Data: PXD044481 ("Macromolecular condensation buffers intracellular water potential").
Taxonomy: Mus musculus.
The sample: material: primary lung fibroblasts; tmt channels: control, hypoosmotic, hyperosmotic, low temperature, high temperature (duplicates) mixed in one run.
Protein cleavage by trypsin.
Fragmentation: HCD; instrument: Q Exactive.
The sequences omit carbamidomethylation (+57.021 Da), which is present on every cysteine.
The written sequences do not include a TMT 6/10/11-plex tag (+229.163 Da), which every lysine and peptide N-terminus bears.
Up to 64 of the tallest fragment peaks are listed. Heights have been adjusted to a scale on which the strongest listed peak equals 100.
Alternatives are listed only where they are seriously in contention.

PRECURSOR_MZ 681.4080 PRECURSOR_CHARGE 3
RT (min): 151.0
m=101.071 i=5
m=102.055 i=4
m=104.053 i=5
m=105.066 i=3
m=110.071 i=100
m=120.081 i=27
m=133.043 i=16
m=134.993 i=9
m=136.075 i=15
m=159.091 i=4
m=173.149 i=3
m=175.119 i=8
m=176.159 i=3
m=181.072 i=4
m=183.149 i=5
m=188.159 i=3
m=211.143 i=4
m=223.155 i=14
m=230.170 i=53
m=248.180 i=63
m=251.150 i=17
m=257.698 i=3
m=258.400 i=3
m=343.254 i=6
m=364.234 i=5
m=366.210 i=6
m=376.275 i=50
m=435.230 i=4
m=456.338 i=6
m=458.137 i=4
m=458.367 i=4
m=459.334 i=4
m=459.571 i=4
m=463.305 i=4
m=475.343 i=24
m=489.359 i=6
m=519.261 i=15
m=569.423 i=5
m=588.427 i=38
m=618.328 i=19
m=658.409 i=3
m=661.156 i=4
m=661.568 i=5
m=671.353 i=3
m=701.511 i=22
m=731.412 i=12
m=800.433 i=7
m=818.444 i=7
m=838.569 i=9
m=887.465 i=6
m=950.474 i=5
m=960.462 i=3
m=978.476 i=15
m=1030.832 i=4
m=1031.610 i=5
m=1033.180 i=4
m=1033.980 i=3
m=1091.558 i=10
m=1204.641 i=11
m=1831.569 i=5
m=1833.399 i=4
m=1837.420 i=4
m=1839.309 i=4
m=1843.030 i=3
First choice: SSDVLSCILHLLVK, confident
Mods: only the fixed ones; Formula: C86[13C]8H162N20[15N]2O25S; Theoretical neutral mass: 2041.2011 Da; Explained intensity: 62%; Bond coverage: 11 of 13; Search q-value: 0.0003; Order not fixed by the main ion series: S1-D3
Annotated peaks: Imm-H 110.071 | Imm-C(cam) 133.043 | int. LH-CO 223.155 | whole tag 230.170 | int. LH 251.150 | int. ILH 364.234 | y1 376.275 | int. HLLV 463.305 | y2 475.343 | b3 519.261 | y3 588.427 | b4 618.328 | b10++ 671.353 | y4 701.511 | b5 731.412 | b6-H2O 800.433 | b6 818.444 | y5 838.569 | a7 950.474 | b7-H2O 960.462 | b7 978.476 | b8 1091.558 | b9 1204.641